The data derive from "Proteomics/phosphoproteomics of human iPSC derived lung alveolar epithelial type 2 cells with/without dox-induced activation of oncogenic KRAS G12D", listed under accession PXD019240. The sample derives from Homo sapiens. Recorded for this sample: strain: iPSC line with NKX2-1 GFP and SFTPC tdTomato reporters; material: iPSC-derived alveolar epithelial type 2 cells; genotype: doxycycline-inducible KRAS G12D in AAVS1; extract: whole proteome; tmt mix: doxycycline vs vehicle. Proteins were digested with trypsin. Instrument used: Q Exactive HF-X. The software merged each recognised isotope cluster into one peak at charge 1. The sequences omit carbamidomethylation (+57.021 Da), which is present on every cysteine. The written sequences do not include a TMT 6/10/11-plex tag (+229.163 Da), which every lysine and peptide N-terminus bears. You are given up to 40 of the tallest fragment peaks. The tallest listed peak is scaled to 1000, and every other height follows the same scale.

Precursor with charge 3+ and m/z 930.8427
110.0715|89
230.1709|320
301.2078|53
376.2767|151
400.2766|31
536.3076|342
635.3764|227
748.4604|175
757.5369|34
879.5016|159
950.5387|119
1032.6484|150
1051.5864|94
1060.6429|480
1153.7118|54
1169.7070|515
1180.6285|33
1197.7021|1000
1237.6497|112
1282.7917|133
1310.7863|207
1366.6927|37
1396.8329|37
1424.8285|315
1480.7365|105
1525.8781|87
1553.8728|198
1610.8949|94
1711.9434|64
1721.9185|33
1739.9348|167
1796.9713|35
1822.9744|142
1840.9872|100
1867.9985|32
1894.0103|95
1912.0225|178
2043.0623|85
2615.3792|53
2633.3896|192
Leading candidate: AVKSSEHINEGETAMLVCK (99%)
PTMs: only the fixed ones
Molecular formula: C111[13C]12H207N28[15N]3O37S2
Monoisotopic mass: 2789.5024 Da
Precursor mass error: +1.4 ppm
Peak identities: 110.0715 (imm(H)), 230.1709 (intact tag), 301.2078 (b1), 376.2767 (y1), 400.2766 (b2), 536.3076 (y2), 635.3764 (y3), 748.4604 (y4), 757.5369 (b3), 879.5016 (y5), 950.5387 (y6), 1032.6484 (a6), 1051.5864 (y7), 1060.6429 (b6), 1169.7070 (a7), 1180.6285 (y8), 1197.7021 (b7), 1237.6497 (y9), 1282.7917 (a8), 1310.7863 (b8), 1366.6927 (y10), 1396.8329 (a9), 1424.8285 (b9), 1480.7365 (y11), 1525.8781 (a10), 1553.8728 (b10), 1610.8949 (b11), 1711.9434 (a12), 1721.9185 (b12-H2O), 1739.9348 (b12), 1822.9744 (b13-H2O), 1840.9872 (b13), 1894.0103 (b14-H2O), 1912.0225 (b14), 2043.0623 (b15)